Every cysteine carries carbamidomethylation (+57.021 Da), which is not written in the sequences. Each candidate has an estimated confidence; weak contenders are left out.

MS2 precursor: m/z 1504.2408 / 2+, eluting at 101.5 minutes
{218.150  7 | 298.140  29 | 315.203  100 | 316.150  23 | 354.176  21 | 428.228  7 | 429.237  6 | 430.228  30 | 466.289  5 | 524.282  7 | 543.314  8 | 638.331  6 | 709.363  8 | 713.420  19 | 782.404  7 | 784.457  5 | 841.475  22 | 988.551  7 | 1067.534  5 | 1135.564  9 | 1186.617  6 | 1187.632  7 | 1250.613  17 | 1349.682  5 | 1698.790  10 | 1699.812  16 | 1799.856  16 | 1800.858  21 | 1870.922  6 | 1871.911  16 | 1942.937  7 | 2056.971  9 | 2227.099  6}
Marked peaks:
mz,ion
218.150,y2
315.203,y3
430.228,y4
543.314,y5
713.420,y7
784.457,y8
841.475,y9
988.551,y10
1135.564,y11
1250.613,y12
1349.682,y13
1698.790,y16
1799.856,y17
1870.922,y18
316.150,b3
429.237,b4
782.404,b8
1186.617,y12-CH4SO
298.140,b3-H2O
354.176,PAGQ internal
524.282,PAGQGL internal
1800.858,y17 13C
Peptide: VSELPAGQGLNAATGEYVDM(ox)FGAGIIDPAK (almost certain)
Precursor error: +0.9 ppm; Intensity explained: 80%; Bonds covered: 17 of 29; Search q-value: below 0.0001; Residues whose order the peaks leave open: V1-E3, P5-Q8, G9-A12, G15-Y17, G24-I25, A29-K30

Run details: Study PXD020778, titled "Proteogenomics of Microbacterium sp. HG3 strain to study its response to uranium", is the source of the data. The material is from Microbacterium sp. Conditions of this sample: strain: HG3. Cleaved with trypsin. MS/MS acquired on Q Exactive HF.